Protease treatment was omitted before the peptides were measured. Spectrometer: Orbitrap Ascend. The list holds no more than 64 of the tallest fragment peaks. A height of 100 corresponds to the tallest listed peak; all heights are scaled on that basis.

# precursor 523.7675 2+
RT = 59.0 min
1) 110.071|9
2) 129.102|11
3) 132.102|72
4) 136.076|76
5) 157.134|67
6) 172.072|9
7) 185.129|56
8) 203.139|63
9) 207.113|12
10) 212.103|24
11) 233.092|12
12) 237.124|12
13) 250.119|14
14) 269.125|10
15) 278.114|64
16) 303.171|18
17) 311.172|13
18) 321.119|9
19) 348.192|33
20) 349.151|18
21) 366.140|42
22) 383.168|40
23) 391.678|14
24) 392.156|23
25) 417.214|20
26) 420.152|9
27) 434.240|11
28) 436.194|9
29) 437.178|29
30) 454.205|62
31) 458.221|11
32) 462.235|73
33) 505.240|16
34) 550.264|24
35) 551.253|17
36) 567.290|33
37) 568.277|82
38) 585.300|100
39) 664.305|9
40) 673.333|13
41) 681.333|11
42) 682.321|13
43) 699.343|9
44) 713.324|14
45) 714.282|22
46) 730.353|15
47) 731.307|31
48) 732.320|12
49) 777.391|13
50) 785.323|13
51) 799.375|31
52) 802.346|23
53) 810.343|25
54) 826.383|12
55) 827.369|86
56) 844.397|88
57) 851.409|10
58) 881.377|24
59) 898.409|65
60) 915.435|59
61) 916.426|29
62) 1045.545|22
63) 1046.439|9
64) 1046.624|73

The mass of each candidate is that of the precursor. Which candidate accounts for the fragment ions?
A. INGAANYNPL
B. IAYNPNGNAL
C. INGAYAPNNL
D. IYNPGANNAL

It is B, IAYNPNGNAL. b and y ions matched: 2 for A, 11 for B, 2 for C and 5 for D.

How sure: secure, 99%
Annotation:
- y1+, 132.102
- imm. Y, 136.076
- a2+, 157.134
- int. NG, 172.072
- b2+, 185.129
- y2+, 203.139
- int. NP, 212.103
- int. YN-CO, 250.119
- int. PNG, 269.125
- int. YN, 278.114
- b3+, 348.192
- int. AYN, 349.151
- int. NPNG, 383.168
- a4+, 434.240
- int. PNGNA, 454.205
- b4+, 462.235
- y6-NH3+, 568.277
- y6+, 585.300
- b6+, 673.333
- y7-NH3+, 682.321
- y7+, 699.343
- b7-NH3+, 713.324
- b7+, 730.353
- b8-H2O+, 826.383
- b8-NH3+, 827.369
- b8+, 844.397
- b9-NH3+, 898.409
- b9+, 915.435
- y9-NH3+, 916.426